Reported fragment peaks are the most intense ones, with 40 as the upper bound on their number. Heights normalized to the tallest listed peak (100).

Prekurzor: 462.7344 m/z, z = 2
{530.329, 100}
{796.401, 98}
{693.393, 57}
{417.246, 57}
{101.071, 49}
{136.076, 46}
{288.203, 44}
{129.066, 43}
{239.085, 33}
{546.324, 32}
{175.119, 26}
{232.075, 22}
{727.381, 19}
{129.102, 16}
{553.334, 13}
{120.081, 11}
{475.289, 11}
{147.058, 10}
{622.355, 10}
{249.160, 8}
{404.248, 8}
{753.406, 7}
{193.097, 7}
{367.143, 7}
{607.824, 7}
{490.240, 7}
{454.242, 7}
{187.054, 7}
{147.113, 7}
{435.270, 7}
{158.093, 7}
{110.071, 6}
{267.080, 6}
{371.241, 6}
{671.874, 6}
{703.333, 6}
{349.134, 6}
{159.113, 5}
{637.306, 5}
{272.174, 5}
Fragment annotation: y1 +R (175.12) | y2 +I (288.20) | y3 +E (417.25) | y4 +I (530.33) | y5 +Y (693.39) | y6 +C (796.40) | b2 +GA (129.07) | b3 +C (232.08) | y1-17 (158.09) | a2 (101.07) | internal-CY-28 (239.09) | internal-CY (267.08) | Imm-Y (136.08)
Peptide: GACYIEIR
Probability correct: 0.99
Other candidates: none in contention
Modifications: none | Precursor error: +0.8 ppm | Cleavages seen: 6 of 7 | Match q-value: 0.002 | Protein: TPR repeat-containing protein (Amuc_0316, B2UMV2) | Protein's organism: Akkermansia muciniphila | Measured neutral mass: 923.454 Da | Stretches of unproven order: G1-A2

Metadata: Species of origin: Akkermansia muciniphila ATCC BAA-835. Experimental condition: strain: MucT (ATCC BAA-835); material: cells; medium: basal medium; treatment: vehicle control; time: 21 h. The proteins had been digested by trypsin. Instrument = Orbitrap Exploris 480; fragmentation = HCD.